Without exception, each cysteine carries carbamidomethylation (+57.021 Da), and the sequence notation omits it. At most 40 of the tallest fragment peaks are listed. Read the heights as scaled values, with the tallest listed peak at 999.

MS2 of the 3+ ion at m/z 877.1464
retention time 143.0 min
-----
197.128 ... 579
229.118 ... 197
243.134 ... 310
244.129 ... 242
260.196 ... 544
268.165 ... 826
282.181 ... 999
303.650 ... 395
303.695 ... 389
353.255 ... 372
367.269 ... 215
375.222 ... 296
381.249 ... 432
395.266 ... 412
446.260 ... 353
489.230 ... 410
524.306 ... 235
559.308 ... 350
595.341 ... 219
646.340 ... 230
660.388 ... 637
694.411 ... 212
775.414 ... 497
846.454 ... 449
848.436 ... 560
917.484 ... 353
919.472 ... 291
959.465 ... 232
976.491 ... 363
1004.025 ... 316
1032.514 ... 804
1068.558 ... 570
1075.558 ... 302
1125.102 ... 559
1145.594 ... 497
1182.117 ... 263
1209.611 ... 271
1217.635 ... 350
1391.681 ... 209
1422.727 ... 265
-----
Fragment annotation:
197.128: b2
260.196: y2
268.165: b3
282.181: internal PAI
353.255: a4
375.222: y3
381.249: b4
395.266: internal PAIL
446.260: y4
524.306: internal PAILE
595.341: internal PAILEA
694.411: b7
1004.025: y19++
1068.558: y20++
1209.611: y11
1422.727: y13
Candidate peptides:
#1 VPAILEAVESVVGRPAFVSFDADKL, probability 90%
PTMs: none | Elemental formula: C121H193N29O36 | Bond coverage: 11 of 24 | Taxon: Streptococcus mutans | Observed mass: 2628.417 Da | Residues whose order the peaks leave open: V1-P2, V8-V12, G13-R14, P15-D21, K24-L25

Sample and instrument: In terms of species, the sample is from Streptococcus mutans serotype C. Conditions of this sample: material: cytoplasmic membrane; medium: Terleckyj defined medium; genotype: wild type. Enzyme: trypsin. Spectra were acquired on Q Exactive HF.